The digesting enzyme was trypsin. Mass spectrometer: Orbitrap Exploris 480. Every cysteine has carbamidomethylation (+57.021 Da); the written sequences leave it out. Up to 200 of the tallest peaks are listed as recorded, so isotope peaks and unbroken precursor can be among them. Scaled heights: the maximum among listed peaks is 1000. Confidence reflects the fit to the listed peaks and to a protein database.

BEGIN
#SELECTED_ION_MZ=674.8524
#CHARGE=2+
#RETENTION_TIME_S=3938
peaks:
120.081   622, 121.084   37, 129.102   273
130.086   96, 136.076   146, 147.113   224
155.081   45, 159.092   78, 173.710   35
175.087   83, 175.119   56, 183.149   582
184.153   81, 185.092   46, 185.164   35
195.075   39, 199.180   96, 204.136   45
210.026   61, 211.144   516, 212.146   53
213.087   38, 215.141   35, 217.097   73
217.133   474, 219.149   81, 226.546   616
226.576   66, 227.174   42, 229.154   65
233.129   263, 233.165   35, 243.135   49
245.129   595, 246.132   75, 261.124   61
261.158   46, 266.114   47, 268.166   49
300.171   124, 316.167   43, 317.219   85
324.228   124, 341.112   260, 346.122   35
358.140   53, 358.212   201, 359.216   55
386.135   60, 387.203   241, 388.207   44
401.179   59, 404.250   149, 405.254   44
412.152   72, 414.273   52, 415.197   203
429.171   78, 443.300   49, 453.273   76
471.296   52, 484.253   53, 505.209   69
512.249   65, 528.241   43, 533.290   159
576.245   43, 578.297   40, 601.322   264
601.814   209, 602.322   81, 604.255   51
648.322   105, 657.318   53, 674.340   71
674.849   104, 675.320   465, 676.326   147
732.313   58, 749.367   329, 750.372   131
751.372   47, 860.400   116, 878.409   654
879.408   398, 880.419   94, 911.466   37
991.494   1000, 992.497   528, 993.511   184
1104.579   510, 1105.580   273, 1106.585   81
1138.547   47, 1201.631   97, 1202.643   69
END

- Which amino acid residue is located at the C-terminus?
  Lysine, written K.

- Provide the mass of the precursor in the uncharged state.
  1347.690 Da, i.e. (m/z − 1.00728) × 2.

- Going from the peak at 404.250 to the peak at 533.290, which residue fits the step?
  The gap comes to 129.040. The residue that fits is glutamate (E), residue mass 129.043.

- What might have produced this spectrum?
  FPIIETDESGIK (99%)

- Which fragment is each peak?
  991.494 = y9, 878.409 = y8, 120.081 = immonium F, 245.129 = b2, 183.149 = internal-PI-CO, 992.497 = y9 13C, 211.144 = internal-PI, 1104.579 = y10, 217.133 = a2, 879.408 = y8 13C, 749.367 = y7, 129.102 = y1-H2O, 1105.580 = y10 13C, 601.322 = y11++, 147.113 = y1, 358.212 = b3, 533.290 = y5, 404.250 = y4, 750.372 = y7 13C, 324.228 = internal-PII, 860.400 = y8-H2O, 648.322 = y6, 674.849 = precursor++, 1201.631 = y11, 130.086 = y1-NH3, 199.180 = internal-II-CO, 880.419 = y8 13C2, 317.219 = y3, 184.153 = internal-PI-CO 13C, 1106.585 = y10 13C2, 453.273 = internal-PIIE, 246.132 = b2 13C, 1202.643 = y11 13C, 359.216 = b3 13C, 212.146 = internal-PI 13C, 471.296 = b4, 243.135 = internal-IE, 443.300 = a4, 751.372 = y7 13C2, 405.254 = y4 13C, 227.174 = internal-II, 121.084 = immonium F 13C, 346.122 = internal-ETD, 215.141 = internal-IE-CO

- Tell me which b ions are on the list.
  b2, b3 and b4.